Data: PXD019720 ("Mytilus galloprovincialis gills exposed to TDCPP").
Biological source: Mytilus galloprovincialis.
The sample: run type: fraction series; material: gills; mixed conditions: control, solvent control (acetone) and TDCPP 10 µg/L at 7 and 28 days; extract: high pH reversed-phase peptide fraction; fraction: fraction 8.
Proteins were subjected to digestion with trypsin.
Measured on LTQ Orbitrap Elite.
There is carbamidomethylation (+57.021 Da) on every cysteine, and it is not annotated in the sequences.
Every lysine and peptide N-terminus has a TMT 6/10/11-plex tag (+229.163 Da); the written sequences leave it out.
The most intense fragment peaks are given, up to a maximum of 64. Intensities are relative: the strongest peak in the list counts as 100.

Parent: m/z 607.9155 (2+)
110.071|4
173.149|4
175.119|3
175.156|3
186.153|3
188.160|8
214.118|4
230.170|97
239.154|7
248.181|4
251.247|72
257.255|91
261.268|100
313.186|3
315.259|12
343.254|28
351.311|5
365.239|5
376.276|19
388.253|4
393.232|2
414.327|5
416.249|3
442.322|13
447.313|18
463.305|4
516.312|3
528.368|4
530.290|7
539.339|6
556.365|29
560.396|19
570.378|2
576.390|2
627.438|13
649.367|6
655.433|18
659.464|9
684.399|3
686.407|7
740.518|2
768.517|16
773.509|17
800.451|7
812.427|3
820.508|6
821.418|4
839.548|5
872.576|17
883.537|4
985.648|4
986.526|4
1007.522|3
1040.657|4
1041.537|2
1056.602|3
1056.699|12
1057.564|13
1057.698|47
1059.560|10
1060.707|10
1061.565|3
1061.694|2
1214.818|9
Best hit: LVNVLAK
Match probability: 99%
Molecular formula: C51[13C]8H105N11[15N]2O13
Calculated mass: 1213.8164 Da
Share of listed intensity explained: 42%
Bonds covered: 6 of 6
Observed mass: 1213.816 Da
Order taken from the database: none
Assigned peaks:
230.170  intact tag
313.186  int. VNV
315.259  a1
343.254  b1
376.276  y1
414.327  a2
442.322  b2
447.313  y2
528.368  a3
539.339  b3-NH3
556.365  b3
560.396  y3
627.438  a4
655.433  b4
659.464  y4
740.518  a5
768.517  b5
773.509  y5
839.548  b6
872.576  y6
1214.818  precursor